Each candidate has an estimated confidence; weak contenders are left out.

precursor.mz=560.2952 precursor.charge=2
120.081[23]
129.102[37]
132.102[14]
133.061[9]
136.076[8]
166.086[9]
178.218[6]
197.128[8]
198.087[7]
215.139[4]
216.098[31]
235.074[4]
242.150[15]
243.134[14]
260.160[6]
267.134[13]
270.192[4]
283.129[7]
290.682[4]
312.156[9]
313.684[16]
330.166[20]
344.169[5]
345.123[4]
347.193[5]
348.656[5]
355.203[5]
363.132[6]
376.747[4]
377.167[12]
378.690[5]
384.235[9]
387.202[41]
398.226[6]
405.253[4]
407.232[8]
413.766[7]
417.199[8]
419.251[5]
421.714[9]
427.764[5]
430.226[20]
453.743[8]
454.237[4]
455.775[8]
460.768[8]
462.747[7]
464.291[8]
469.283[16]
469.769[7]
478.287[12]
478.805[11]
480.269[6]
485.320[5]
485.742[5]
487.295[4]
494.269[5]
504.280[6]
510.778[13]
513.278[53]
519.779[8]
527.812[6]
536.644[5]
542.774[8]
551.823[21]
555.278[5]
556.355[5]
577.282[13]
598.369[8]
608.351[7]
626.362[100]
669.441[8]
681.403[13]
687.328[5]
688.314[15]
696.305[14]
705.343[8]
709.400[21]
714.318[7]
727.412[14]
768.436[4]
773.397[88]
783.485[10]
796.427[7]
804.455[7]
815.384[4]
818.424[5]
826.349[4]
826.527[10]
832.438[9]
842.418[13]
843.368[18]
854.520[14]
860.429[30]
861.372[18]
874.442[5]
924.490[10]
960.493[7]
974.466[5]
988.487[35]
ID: RLNELM[Oxidation]SQI
Est. probability: 99%
PTMs: oxidation on M6
Elemental formula: C46H82N14O16S
Precursor error: +0.4 ppm
Intensity explained: 48%
Cleavages seen: 7 of 8
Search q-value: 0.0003
Protein match: Nucleoporin p54 (NUP54, Q7Z3B4)
Protein positions: 430-438
Protein's organism: Homo sapiens
Precursor neutral mass: 1118.576 Da
Residues the ladder does not order: R1-L2
Peak identities: {"626.362": "b5", "773.397": "b6", "513.278": "b4", "387.202": "b6(2+)", "988.487": "b8", "860.429": "b7", "709.400": "b6-CH4SO", "330.166": "y3-NH3", "430.226": "y4-CH4SO", "313.684": "b5(2+)", "242.150": "y2-H2O", "243.134": "y2-NH3", "132.102": "y1", "842.418": "b7-H2O", "924.490": "b8-CH4SO", "384.235": "b3", "832.438": "a7", "421.714": "b7-H2O(2+)", "598.369": "a5", "960.493": "a8", "796.427": "b7-CH4SO", "608.351": "b5-H2O", "363.132": "int(M[Oxidation]SQ)", "260.160": "y2", "347.193": "y3", "485.742": "b8-H2O(2+)", "378.690": "b6-NH3(2+)", "345.123": "int(M[Oxidation]SQ-H2O)", "270.192": "b2"}
Likely also present: SRLKALNATF, charge 2, m/z 560.83; its peaks: y1 166.086, y2 267.134, b4 485.320, b5 556.355, b6 669.441, b7 783.485, b8 854.520

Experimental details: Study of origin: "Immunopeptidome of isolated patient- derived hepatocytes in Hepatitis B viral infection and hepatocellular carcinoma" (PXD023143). The material is from Homo sapiens. No protease was used to prepare these peptides. Instrument = Orbitrap Fusion Lumos; fragmentation = HCD.